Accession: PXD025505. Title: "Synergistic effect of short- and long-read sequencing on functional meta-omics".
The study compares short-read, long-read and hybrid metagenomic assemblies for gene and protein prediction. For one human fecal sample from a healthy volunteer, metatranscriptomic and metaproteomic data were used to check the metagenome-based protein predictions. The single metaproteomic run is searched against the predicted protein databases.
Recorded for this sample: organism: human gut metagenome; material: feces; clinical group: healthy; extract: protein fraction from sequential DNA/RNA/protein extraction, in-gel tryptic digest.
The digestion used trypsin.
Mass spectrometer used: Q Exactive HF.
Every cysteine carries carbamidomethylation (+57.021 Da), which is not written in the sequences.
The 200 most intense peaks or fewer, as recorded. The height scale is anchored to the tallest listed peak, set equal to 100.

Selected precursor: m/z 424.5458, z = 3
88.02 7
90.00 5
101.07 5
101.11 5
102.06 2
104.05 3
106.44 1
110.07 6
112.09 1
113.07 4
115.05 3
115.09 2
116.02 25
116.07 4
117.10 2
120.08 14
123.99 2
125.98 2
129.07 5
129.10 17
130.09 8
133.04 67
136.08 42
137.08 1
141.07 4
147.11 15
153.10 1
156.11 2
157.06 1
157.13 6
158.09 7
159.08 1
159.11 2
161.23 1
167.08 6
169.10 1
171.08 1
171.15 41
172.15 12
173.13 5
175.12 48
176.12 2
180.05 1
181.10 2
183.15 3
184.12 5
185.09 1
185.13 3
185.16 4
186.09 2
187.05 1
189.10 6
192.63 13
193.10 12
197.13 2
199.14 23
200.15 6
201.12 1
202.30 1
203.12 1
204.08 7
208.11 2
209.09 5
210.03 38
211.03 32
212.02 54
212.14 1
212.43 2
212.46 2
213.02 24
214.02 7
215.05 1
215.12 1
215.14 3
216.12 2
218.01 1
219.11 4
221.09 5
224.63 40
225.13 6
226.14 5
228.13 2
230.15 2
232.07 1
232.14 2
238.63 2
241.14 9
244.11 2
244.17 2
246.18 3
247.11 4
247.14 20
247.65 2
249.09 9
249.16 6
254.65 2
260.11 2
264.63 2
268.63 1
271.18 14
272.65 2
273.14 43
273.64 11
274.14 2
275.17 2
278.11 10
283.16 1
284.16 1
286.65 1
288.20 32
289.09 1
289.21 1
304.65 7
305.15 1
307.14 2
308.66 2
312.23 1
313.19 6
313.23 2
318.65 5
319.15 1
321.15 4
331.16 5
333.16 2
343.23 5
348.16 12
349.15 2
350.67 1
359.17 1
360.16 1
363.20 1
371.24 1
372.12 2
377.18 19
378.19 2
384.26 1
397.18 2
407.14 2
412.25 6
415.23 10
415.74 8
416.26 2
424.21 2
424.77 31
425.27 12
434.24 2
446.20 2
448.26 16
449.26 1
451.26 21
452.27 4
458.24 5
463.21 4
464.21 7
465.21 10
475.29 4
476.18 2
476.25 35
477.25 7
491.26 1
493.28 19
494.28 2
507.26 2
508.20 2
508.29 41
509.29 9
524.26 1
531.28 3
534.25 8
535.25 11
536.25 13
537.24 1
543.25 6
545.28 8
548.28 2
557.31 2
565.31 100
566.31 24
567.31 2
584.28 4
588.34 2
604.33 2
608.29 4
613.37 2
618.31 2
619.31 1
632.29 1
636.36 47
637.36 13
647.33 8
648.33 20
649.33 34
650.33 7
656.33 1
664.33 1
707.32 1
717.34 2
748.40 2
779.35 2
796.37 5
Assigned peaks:
- 175.12: y1 +R
- 288.20: y2 +I
- 451.26: y3 +Y
- 508.29: y4 +G
- 254.65: y4^2+
- 565.31: y5 +G
- 283.16: y5^2+
- 230.15: b2 +KT
- 377.18: b3 +M[Oxidation]
- 189.10: b3^2+
- 476.25: b4 +V
- 238.63: b4^2+
- 318.65: b5^2+ +C
- 707.32: b6 +A
- 158.09: y1-NH3
- 271.18: y2-NH3
- 434.24: y3-NH3
- 491.26: y4-NH3
- 548.28: y5-NH3
- 779.35: y7-NH3
- 212.14: b2-H2O
- 313.19: b3-CH4SO
- 359.17: b3-H2O
- 360.16: b3-NH3
- 412.25: b4-CH4SO
- 458.24: b4-H2O
- 101.11: a1
- 448.26: a4
- 186.09: internal AGG
- 278.11: internal GGY
- 289.09: internal CAG
- 348.16: internal TM[Oxidation]V
- 349.15: internal AGGY
- 407.14: internal M[Oxidation]VC
- 104.05: imm. M
- 112.09: imm. R-NH3
- 133.04: imm. C(cam)
- 136.08: imm. Y
- 137.08: imm. Y 13C
- 176.12: y1 13C
- 289.21: y2 13C
- 319.15: b5^2+ 13C
- 378.19: b3 13C
- 449.26: a4 13C
- 452.27: y3 13C
- 477.25: b4 13C
- 509.29: y4 13C
- 566.31: y5 13C
First choice: KTM[Oxidation]VCAGGYIR
Match confidence: secure
Chemical formula: C53H90N16O16S2 | Observed mass: 1270.616 Da